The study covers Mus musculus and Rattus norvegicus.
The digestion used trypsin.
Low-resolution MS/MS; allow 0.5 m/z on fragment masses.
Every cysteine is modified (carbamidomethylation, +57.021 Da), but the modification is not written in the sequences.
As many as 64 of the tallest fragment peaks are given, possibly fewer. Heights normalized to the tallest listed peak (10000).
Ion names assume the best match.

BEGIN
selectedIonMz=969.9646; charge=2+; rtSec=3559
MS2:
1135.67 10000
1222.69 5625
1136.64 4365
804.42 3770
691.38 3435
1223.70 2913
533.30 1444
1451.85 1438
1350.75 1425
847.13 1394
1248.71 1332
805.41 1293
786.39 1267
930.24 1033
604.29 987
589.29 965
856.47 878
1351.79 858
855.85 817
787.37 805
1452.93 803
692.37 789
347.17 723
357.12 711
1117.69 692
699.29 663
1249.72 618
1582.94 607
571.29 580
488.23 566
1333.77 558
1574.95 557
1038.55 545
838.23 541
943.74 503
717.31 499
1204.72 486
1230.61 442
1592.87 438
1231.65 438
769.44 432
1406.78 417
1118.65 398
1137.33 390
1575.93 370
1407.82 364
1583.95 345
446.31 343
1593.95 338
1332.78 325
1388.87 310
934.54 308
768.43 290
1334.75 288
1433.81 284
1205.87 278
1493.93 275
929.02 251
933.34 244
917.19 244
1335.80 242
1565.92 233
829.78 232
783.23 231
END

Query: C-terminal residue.
It is arginine (R).

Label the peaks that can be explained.
1135.67 [y11], 1222.69 [y12], 1136.64 [y11 isotope], 804.42 [b7 or y8], 691.38 [y7], 1223.70 [y12 isotope], 533.30 [y5], 1451.85 [y14], 1350.75 [y13], 847.13 [y16-18^2+], 1248.71 [b11], 786.39 [b7-18], 604.29 [y6], 589.29 [b5], 1351.79 [y13 isotope], 855.85 [y16^2+], 1452.93 [y14 isotope], 692.37 [y7 isotope], 347.17 [y3], 357.12 [b3], 699.29 [b6-18], 1249.72 [b11 isotope], 1582.94 [y15], 571.29 [b5-18], 488.23 [b4], 1333.77 [y13-17], 1038.55 [y10], 717.31 [b6], 1204.72 [y12-18], 1230.61 [b11-18], 1592.87 [b15], 1406.78 [b13], 1407.82 [b13 isotope], 1583.95 [y15 isotope], 446.31 [y4], 1593.95 [b15 isotope], 1332.78 [y13-18], 934.54 [y9-17], 1334.75 [y13-17 isotope], 1433.81 [y14-18], 1205.87 [y12-18 isotope]

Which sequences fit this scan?
DIQMTQSPSFLSASVGDR
Conf.: almost certain

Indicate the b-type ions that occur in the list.
b3, b4, b5, b6, b11, b13 and b15.

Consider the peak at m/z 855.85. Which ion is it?
The peak at m/z 855.85 is the ion y16^2+, which here means the last 16 residues (QMTQSPSFLSASVGDR), charge 2+.

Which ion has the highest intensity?
The peak at m/z 1135.67 comes from y11, that is, the last 11 residues (PSFLSASVGDR), charge 1+.